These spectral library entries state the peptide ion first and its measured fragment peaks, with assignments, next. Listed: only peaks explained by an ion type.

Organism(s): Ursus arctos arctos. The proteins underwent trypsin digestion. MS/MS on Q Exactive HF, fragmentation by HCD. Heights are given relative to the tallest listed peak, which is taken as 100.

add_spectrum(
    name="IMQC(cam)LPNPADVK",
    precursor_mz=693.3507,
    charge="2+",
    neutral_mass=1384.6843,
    peak_list=[
    (101.072,22,"Q immonium"),
    (104.053,10,"M immonium"),
    (129.103,22,"y1-H2O"),
    (130.087,9,"y1-NH3"),
    (147.113,15,"y1"),
    (212.103,13,"int. PN"),
    (217.137,36,"a2"),
    (245.132,12,"b2"),
    (246.182,18,"y2"),
    (260.106,13,"int. MQ"),
    (274.122,8,"int. C(cam)L"),
    (284.122,10,"int. PAD"),
    (289.097,11,"int. QC(cam)"),
    (361.210,7,"y3"),
    (370.703,6,"y7++"),
    (373.192,8,"b3"),
    (380.192,5,"int. PNPA"),
    (383.193,8,"int. PADV"),
    (402.179,8,"int. QC(cam)L"),
    (420.135,10,"int. MQC(cam)"),
    (495.222,23,"int. PNPAD"),
    (529.299,48,"y5"),
    (533.219,10,"b4"),
    (562.285,18,"y10-H2O++"),
    (594.290,10,"int. PNPADV"),
    (643.339,6,"y6"),
    (684.842,7,"precursor-NH3++"),
    (740.395,100,"y7"),
    (853.483,22,"y8"),
    (996.473,4,"y9-NH3"),
    (1013.510,24,"y9"),
    (1124.541,15,"y10-NH3"),
    (1141.575,6,"y10")
]
)
Est. probability: 0.99

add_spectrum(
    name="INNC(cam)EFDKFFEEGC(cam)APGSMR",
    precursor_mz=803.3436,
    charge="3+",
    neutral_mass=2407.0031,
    peak_list=[
    (175.119,9,"y1"),
    (200.139,3,"a2"),
    (211.108,7,"b2-NH3"),
    (226.119,4,"int. APG"),
    (228.135,16,"b2"),
    (229.094,5,"int. NN"),
    (244.129,4,"int. DK"),
    (249.123,3,"int. EF-CO"),
    (274.137,13,"y5++"),
    (275.081,7,"int. NC(cam)"),
    (277.119,5,"int. EF"),
    (290.081,4,"int. C(cam)E"),
    (325.150,5,"b3-NH3"),
    (342.177,6,"b3"),
    (391.198,3,"int. FDK"),
    (393.191,3,"y3"),
    (404.123,6,"int. NC(cam)E"),
    (437.149,3,"int. C(cam)EF"),
    (450.213,11,"y4"),
    (518.166,3,"int. NNC(cam)E"),
    (530.239,11,"y5-NH3"),
    (538.268,3,"int. FDKF"),
    (547.267,100,"y5"),
    (552.178,3,"int. C(cam)EFD"),
    (618.304,32,"y6"),
    (758.341,4,"y13++"),
    (761.301,3,"b6-NH3"),
    (835.356,62,"y8"),
    (889.388,3,"y15++"),
    (893.350,5,"b7"),
    (946.387,6,"y9-H2O"),
    (953.911,3,"y16++"),
    (964.396,38,"y9"),
    (1033.928,5,"y17++"),
    (1075.432,6,"y10-H2O"),
    (1082.437,4,"y18-NH3++"),
    (1090.949,8,"y18++"),
    (1093.442,32,"y10"),
    (1139.463,3,"y19-NH3++"),
    (1147.974,6,"y19++"),
    (1150.497,4,"b9-H2O"),
    (1151.492,4,"b9-NH3"),
    (1168.511,7,"b9"),
    (1240.511,30,"y11"),
    (1387.579,21,"y12"),
    (1515.680,6,"y13"),
    (1630.693,5,"b13")
]
)
Est. probability: 0.99